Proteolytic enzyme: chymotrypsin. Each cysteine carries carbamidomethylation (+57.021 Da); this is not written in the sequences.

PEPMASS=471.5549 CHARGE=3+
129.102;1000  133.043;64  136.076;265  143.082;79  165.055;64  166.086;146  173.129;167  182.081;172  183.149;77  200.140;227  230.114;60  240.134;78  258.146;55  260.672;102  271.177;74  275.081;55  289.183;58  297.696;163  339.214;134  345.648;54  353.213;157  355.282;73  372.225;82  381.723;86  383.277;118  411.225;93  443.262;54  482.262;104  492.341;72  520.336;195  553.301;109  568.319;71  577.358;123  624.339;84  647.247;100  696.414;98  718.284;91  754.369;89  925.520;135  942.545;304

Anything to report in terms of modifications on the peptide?
Modifications to report: none.

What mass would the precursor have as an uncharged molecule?
The value is 1411.643 Da, the product of (m/z − 1.00728) and 3.

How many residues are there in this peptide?
It contains 13 residues.

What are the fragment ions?
a1 = 133.043; Y immonium = 136.076; y1 = 182.081; AAK internal = 271.177; b2 = 275.081; AAKT internal = 372.225; y3 = 411.225; y4 = 482.262; y5 = 553.301; y6 = 624.339; b5 = 647.247; b6 = 718.284

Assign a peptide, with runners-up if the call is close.
CNKEDAAAAAKTY
Confidence: secure, 99%

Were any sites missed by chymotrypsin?
None.

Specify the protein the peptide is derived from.
RRM domain-containing protein (hrpr-1, Q9NLD1), residues 249 to 261.